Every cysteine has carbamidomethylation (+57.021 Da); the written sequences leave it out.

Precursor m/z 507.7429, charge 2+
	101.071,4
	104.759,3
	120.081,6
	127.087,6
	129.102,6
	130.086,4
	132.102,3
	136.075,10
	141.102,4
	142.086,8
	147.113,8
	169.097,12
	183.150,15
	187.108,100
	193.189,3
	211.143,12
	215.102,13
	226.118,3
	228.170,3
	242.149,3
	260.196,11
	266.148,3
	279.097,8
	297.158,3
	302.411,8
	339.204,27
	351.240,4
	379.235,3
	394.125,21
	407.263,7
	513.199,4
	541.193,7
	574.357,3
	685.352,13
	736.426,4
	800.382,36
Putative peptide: DVDYDFLK [99%]
Molecular formula: C47H67N9O16 | Calculated monoisotopic mass: 1013.4706 Da | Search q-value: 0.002 | Protein: Inter-alpha-trypsin inhibitor heavy chain H2 (ITIH2, P19823) | Residues: 456-463 | Precursor neutral mass: 1013.471 Da
Explained peaks:
120.081,F immonium
129.102,y1-H2O
130.086,y1-NH3
136.075,Y immonium
147.113,y1
187.108,a2
215.102,b2
260.196,y2
279.097,int. DY
394.125,int. DYD
407.263,y3
541.193,int. DYDF
685.352,y5
800.382,y6

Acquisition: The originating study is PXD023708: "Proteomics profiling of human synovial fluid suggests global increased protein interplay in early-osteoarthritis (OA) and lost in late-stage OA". The specimen is from Homo sapiens. The study profiles the synovial fluid proteome of patients with late-stage knee osteoarthritis (arthroplasty), early knee osteoarthritis (arthroscopy for degenerative meniscal tear) and deceased controls without knee osteoarthritis. It examines differential expression and protein co-expression across the groups. Samples were measured mainly by data-independent acquisition, with some data-dependent runs. Conditions of this sample: material: synovial fluid; clinical group: knee osteoarthritis. The digest was prepared with trypsin. Recorded with HCD fragmentation (instrument: Q Exactive HF-X).